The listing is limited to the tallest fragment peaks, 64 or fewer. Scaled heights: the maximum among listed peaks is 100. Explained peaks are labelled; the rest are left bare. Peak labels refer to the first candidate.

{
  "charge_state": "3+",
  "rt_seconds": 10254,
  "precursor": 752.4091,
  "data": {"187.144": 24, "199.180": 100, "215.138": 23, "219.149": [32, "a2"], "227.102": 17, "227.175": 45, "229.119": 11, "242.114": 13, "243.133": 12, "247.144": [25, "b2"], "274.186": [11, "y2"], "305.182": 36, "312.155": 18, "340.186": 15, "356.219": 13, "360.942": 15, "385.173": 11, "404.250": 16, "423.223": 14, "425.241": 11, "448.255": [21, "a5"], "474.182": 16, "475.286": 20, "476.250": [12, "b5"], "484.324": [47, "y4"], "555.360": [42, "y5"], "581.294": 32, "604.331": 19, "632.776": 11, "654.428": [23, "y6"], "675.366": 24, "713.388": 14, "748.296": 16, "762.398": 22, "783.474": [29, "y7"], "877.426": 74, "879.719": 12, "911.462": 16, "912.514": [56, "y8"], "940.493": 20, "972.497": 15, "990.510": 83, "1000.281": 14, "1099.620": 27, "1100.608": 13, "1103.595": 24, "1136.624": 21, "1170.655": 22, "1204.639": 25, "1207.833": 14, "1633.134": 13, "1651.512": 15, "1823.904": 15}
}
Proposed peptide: VFASAPMPTAIASVEEVAPIVR
Reliability: 90%
Competing matches: none found
Modifications: none | Intensity explained: 23% | Bond coverage: 8 of 21 | Organism: Chlorobaculum tepidum | Observed mass: 2254.205 Da | Residues the ladder does not order: V1-F2, A3-A5, P6-V14, P19-I20, V21-R22
Probably mixed in: IIESITGPEITIIDSAEAVASK/3 at m/z 753.08, with b2 227.175, y3 305.182, b3 356.219, y4 404.250, y5 475.286, y6 604.331, y7 675.366, y8 762.398, y9 877.426, b9 940.493, y10 990.510, y11 1103.595, y12 1204.639

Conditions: This sample is of Chlorobaculum tepidum TLS origin. Experimental condition: material: whole cell lysate; time: 20 hours post incubation. The proteins were cleaved with trypsin. The fragmentation method was HCD.